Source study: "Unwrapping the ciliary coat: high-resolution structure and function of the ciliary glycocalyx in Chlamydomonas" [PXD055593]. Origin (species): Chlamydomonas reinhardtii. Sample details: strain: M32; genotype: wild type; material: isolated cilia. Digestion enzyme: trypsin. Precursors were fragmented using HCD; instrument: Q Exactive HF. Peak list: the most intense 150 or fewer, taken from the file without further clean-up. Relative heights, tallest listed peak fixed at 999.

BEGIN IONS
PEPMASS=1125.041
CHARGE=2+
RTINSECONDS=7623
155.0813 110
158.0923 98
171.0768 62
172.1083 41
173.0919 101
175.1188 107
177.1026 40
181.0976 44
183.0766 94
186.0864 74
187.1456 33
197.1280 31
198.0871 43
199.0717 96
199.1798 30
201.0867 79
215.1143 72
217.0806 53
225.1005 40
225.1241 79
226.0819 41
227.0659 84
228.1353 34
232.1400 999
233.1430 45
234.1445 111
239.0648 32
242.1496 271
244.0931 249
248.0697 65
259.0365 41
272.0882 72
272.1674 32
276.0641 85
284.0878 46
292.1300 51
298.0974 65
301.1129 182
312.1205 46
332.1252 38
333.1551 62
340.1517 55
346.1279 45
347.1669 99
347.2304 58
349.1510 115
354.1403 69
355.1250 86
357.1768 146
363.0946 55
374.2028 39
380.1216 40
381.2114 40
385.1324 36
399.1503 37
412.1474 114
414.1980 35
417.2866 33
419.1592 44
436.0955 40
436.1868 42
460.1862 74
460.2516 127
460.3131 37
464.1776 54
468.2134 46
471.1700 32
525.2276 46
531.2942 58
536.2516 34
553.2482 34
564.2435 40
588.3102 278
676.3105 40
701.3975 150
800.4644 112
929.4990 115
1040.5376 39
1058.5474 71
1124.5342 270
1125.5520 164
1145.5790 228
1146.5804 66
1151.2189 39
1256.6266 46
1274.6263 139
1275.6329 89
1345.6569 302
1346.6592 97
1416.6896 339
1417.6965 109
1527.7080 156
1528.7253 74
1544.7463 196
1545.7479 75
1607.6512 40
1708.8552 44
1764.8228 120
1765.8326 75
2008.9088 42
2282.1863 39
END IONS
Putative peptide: LQDQGYQAAESEEVLGALDGR
Posterior probability: 99%
Other possibilities: none
Chemical formula: C94H149N27O37 | Calculated monoisotopic mass: 2248.0608 Da | Bond coverage: 17 of 20 | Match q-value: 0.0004 | Neutral mass: 2248.067 Da | Order not shown by the fragments: L1-Q2, G5-Y6, G16-A17
Ion assignments: {"158.09": "y1-NH3", "173.09": "AE-CO internal", "175.12": "y1", "183.08": "AE-H2O internal", "186.09": "QG internal", "199.07": "ES-H2O internal", "201.09": "AE internal", "215.11": "y2-NH3", "217.08": "ES internal", "225.12": "b2-NH3", "232.14": "y2", "233.14": "y2 iso1", "242.15": "b2", "244.09": "QD internal", "292.13": "YQ internal", "301.11": "DQG internal", "340.15": "b3-NH3", "347.17": "y3", "349.15": "QGY internal", "357.18": "b3", "460.25": "y4", "464.18": "DQGY internal", "468.21": "b4-NH3", "525.23": "b5-NH3", "588.31": "y6", "701.40": "y7", "800.46": "y8", "929.50": "y9", "1040.54": "y10-H2O", "1058.55": "y10", "1145.58": "y11", "1146.58": "y11 iso1", "1274.63": "y12", "1275.63": "y12 iso1", "1345.66": "y13", "1346.66": "y13 iso1", "1416.69": "y14", "1417.70": "y14 iso1", "1544.75": "y15", "1545.75": "y15 iso1", "1764.82": "y17", "1765.83": "y17 iso1"}